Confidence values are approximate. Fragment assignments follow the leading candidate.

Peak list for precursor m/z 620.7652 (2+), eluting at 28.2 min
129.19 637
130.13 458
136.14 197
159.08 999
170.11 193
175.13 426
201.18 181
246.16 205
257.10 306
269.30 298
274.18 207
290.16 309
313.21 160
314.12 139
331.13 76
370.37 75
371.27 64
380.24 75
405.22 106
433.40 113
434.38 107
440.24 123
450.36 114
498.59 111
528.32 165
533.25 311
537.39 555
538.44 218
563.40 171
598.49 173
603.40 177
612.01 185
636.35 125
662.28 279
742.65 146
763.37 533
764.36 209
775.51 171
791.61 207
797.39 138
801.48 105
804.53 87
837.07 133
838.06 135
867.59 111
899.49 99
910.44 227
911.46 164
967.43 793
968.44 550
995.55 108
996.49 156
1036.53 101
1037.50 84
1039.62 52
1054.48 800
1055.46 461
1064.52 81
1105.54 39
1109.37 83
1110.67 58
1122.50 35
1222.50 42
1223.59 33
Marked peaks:
175.13 → y1 +R
290.16 → y2 +D
405.22 → y3 +D
533.25 → y4 +Q
662.28 → y5 +E
763.37 → y6 +T
910.44 → y7 +F
967.43 → y8 +G
1054.48 → y9 +S
274.18 → b2 +WS
331.13 → b3 +G
313.21 → b3-18
246.16 → a2
612.01 → prec-18(2+)
764.36 → y6 13C
911.46 → y7 13C
968.44 → y8 13C
1055.46 → y9 13C
Top hit: WSGFTEQDDR, confident
Modifications: none; Calculated mass: 1239.5156 Da; Precursor error: +0.2 ppm; Matched intensity: 43%; Bond coverage: 9 of 9; From protein: Rho GTPase-activating protein 21 (Arhgap21, Q6DFV3); Location: 523-532; Measured neutral mass: 1239.516 Da

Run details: The sample was sourced from Mus musculus. Sample conditions: strain: TX1072 female embryonic stem cell line or derived clone; material: embryonic stem cell nuclear extract; extract: anti-FLAG immunoprecipitation, on-bead digest. The protein sample was treated with trypsin for digestion. Recorded with HCD fragmentation (instrument: Orbitrap Fusion). Fragment tolerance: 0.5 m/z.